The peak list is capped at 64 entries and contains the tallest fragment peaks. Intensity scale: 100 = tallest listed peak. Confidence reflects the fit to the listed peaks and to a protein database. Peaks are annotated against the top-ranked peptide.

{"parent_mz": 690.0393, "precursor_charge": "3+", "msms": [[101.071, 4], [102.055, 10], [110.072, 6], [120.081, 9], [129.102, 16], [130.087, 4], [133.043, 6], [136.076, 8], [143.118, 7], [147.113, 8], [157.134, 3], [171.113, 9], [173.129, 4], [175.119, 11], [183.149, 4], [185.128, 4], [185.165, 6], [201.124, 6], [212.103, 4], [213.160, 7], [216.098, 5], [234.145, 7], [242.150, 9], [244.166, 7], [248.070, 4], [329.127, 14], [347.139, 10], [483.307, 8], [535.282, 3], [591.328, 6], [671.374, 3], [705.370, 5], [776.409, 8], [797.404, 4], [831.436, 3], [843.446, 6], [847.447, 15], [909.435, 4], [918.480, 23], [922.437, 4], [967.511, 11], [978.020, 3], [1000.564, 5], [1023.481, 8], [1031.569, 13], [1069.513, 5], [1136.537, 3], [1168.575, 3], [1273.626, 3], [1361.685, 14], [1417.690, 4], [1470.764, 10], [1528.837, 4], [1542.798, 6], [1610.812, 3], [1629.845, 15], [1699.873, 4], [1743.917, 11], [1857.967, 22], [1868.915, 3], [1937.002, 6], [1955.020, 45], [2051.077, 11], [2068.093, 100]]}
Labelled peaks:
- y1, 147.113
- y2, 234.145
- y9, 1000.564
- y14, 1528.837
- y16, 1743.917
- y17, 1857.967
- y18, 1955.020
- y18++, 978.020
- b9, 967.511
- y1-H2O, 129.102
- y1-NH3, 130.087
- y6-H2O, 671.374
- y18-H2O, 1937.002
- a2, 183.149
- prec, 2068.093
- imm. E, 102.055
Proposed peptide: LPNNTSRPSTPTINVLESK
Confidence: strong, 90%
Molecular formula: C88H150N26O31 | Monoisotopic mass: 2067.0960 Da | Precursor mass error: +0.0 ppm | From protein: Histone-lysine N-methyltransferase EZH2 (EZH2, A0A8V0Y617) | Taxon: Gallus gallus | Order not shown by the fragments: N4-T5, S6-S9, P11-E17

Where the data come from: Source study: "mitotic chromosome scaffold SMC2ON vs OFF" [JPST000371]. The specimen is from Gallus gallus. Recorded for this sample: material: mitotic chromosome scaffold; silac mix: SMC2 on versus SMC2 off. Proteolysis: trypsin. Analysis was carried out on LTQ Orbitrap Velos.